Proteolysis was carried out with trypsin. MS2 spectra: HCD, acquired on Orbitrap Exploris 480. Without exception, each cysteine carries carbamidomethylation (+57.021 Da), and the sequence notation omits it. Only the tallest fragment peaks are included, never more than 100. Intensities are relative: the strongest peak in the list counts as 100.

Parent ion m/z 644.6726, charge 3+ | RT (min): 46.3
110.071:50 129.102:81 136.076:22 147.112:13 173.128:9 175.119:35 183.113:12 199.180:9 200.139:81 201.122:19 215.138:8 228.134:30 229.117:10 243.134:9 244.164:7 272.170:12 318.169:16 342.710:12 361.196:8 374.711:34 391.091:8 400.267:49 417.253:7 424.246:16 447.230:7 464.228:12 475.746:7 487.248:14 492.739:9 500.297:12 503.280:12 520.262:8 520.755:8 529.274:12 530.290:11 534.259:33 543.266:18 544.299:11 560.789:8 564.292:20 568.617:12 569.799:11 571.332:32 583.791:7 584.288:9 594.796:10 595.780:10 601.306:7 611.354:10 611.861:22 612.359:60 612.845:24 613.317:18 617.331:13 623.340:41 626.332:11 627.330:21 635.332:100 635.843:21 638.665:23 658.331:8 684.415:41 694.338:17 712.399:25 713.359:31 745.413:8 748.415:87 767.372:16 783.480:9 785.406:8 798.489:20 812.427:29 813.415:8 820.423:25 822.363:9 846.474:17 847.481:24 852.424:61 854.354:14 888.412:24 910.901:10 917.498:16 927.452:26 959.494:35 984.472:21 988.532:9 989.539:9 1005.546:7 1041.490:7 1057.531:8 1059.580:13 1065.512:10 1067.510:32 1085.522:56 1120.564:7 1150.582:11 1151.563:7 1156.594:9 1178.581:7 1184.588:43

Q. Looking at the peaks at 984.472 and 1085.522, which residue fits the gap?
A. The residue matching the gap of 101.050 is threonine (T), residue mass 101.048.

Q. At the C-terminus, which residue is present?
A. Arginine, symbol R.

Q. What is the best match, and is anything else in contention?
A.
- VNDREVVDGTVIAM(+15.99)NKR - firm, 99%

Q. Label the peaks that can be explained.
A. {"175.119": "y1", "417.253": "y3", "564.292": "y4", "635.332": "y5", "318.169": "y5^2+", "748.415": "y6", "374.711": "y6^2+", "847.481": "y7", "424.246": "y7^2+", "1005.546": "y9", "503.280": "y9^2+", "1120.564": "y10", "560.789": "y10^2+", "713.359": "b6", "812.427": "b7", "927.452": "b8", "464.228": "b8^2+", "984.472": "b9", "492.739": "b9^2+", "1085.522": "b10", "543.266": "b10^2+", "1184.588": "b11", "500.297": "y4-CH4SO", "571.332": "y5-CH4SO", "684.415": "y6-CH4SO", "342.710": "y6-CH4SO^2+", "783.480": "y7-CH4SO", "988.532": "y9-NH3", "1067.510": "b10-H2O", "534.259": "b10-H2O^2+", "583.791": "b11-H2O^2+", "584.288": "b11-NH3^2+", "1057.531": "a10", "1156.594": "a11", "623.340": "p-CH4SO^3+", "638.665": "p-H2O^3+", "989.539": "y9-NH3 isotope"}

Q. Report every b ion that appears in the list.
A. b6, b7, b8, b9, b10 and b11.

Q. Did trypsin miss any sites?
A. Missed sites: 2, after R4 and K16.

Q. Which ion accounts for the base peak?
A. m/z 635.332 is assigned as y5, that is, the last 5 residues (AMNKR), charge 1+.

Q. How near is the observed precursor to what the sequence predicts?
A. Theoretical m/z 644.6704; mass error +3.4 ppm.